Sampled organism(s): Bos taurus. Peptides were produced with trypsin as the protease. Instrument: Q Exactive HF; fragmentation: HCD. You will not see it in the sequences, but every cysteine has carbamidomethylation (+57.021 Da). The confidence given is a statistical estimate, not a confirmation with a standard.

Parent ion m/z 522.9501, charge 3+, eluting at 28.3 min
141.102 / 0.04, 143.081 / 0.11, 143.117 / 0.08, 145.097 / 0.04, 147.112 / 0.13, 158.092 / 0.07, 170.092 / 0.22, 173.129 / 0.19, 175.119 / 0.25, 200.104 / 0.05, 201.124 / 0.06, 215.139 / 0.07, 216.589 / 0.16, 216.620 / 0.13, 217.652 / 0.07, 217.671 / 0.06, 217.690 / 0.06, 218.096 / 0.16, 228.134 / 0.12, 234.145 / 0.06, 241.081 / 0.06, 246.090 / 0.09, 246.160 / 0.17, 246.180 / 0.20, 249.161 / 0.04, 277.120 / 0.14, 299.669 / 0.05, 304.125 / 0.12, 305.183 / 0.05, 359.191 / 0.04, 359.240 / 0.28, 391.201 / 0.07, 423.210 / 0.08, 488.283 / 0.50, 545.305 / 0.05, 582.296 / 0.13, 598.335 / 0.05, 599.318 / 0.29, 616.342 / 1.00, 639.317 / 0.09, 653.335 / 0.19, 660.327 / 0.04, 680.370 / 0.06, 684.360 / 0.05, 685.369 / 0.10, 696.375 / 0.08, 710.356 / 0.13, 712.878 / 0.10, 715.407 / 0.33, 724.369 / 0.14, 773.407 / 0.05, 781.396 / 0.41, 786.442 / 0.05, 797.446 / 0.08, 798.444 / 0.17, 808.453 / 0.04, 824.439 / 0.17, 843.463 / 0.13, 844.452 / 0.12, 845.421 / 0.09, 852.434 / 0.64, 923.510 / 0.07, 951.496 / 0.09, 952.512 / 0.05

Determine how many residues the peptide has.
16 amino acid residues.

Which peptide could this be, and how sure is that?
- AAPRGEAAGAVQELAR - 99%

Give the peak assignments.
143.081  b2
158.092  y1-NH3
175.119  y1
200.104  internal-AAG
228.134  internal-VQ
246.160  y2
299.669  y5-H2O++
359.240  y3
391.201  b9++
488.283  y4
582.296  b6
598.335  y5-H2O
599.318  y5-NH3
616.342  y5
653.335  b7
696.375  a8
712.878  y14++
715.407  y6
724.369  b8
781.396  b9
786.442  y7
824.439  a10
843.463  y8
852.434  b10
923.510  a11
951.496  b11

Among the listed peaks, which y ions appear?
y1, y2, y3, y4, y5, y6, y7, y8 and y14.

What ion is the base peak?
Peak m/z 616.342 -> y5: the last 5 residues (QELAR), charge 1+.

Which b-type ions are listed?
b2, b6, b7, b8, b9, b10 and b11.

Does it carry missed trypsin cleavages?
The number of missed sites is 1: after R4.